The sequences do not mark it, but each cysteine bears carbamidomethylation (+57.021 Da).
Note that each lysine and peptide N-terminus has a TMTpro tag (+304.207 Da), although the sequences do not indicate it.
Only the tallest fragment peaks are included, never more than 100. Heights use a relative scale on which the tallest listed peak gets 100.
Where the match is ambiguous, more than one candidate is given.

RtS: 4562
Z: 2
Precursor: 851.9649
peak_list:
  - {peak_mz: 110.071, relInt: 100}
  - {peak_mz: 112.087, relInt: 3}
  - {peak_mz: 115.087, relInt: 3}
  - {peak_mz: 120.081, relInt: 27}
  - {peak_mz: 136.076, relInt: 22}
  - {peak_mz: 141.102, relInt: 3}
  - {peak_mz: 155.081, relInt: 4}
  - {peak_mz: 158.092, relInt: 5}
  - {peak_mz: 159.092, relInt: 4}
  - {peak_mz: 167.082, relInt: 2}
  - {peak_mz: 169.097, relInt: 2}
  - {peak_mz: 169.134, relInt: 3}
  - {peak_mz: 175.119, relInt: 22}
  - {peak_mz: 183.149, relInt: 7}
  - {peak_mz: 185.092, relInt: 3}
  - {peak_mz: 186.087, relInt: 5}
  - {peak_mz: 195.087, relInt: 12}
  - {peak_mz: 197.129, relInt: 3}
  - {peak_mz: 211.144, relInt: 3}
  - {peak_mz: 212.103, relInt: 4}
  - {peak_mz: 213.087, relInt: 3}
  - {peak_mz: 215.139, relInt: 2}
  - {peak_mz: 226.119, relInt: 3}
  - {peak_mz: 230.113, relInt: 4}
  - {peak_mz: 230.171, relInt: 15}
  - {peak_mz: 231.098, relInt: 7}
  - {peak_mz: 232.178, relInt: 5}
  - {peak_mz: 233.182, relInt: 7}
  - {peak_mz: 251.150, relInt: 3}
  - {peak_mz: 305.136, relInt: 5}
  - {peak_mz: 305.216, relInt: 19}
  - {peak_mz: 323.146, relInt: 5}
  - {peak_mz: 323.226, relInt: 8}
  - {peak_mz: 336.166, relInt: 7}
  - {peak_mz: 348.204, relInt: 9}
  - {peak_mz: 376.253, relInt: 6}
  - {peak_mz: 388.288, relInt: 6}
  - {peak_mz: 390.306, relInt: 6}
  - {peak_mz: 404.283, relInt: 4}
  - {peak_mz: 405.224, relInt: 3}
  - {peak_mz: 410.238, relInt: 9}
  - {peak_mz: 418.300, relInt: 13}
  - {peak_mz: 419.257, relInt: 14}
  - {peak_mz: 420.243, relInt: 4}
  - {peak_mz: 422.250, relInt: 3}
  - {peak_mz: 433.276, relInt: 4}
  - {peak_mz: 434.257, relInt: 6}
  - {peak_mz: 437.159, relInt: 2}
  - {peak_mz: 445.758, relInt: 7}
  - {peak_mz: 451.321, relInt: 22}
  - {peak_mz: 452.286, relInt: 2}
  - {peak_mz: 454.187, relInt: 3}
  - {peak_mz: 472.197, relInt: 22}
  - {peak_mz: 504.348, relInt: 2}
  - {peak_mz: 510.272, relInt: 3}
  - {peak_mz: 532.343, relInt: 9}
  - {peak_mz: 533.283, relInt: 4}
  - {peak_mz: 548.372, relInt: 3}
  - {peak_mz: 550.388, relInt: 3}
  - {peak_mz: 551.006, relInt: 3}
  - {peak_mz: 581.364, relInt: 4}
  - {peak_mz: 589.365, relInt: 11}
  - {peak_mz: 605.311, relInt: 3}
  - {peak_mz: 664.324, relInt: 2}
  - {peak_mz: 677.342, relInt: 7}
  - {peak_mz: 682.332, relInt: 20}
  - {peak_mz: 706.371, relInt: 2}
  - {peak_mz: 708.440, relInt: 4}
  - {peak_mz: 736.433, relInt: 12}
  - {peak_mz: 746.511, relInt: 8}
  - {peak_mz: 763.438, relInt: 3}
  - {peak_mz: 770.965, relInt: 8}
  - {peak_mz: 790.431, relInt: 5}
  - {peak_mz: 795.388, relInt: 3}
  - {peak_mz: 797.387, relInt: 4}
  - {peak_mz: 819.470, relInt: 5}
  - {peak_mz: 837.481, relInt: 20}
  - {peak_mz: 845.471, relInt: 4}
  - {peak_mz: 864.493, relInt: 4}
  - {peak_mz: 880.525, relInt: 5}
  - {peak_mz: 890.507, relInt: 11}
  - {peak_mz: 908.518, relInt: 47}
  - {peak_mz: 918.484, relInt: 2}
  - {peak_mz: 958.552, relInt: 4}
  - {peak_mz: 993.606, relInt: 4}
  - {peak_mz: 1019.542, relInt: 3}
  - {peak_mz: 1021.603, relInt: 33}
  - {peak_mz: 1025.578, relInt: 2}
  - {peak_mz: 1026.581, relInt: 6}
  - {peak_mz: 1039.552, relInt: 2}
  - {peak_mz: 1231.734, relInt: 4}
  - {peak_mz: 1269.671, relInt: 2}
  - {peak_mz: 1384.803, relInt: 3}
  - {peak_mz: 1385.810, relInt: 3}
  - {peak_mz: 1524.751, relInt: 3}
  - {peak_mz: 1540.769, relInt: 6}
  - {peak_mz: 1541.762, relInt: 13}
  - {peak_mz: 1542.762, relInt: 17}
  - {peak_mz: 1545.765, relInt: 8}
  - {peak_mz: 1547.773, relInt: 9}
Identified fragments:
- 472.197: y4
- 682.332: y6 +PL
- 419.257: b1 +N
- 532.343: b2 +L
- 589.365: b3 +G
- 736.433: b4 +F
- 837.481: b5 +T
- 908.518: b6 +A
- 1021.603: b7 +I
- 1231.734: b9 +PL
- 454.187: y4-H2O
- 819.470: b5-H2O
- 890.507: b6-H2O
- 504.348: a2
- 708.440: a4
- 880.525: a6
- 993.606: a7
- 158.092: int. GQ-CO
- 183.149: int. IP-CO
- 186.087: int. GQ
- 195.087: int. HG
- 211.144: int. IP
- 251.150: int. LH
- 323.146: int. HGQ
- 348.204: int. PLH
- 405.224: int. PLHG
- 533.283: int. PLHGQ
- 110.071: imm. H
- 120.081: imm. F
- 305.216: intact tag
Proposed sequence: NLGFTAIPLHGQM
Conf.: 99%
Mods: only the fixed ones
Theoretical neutral mass: 1701.9197 Da
Precursor mass error: -2.6 ppm
Explained intensity: 52%
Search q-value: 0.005
Organism: Homo sapiens
Neutral mass: 1701.915 Da
Termini: one end was not made by the enzyme
Order not shown by the fragments: P8-L9, H10-M13

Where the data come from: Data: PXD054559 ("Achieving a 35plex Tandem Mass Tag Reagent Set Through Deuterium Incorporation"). The sample was taken from Homo sapiens. Recorded for this sample: material: cells. Proteolysis: trypsin. Fragmentation = HCD.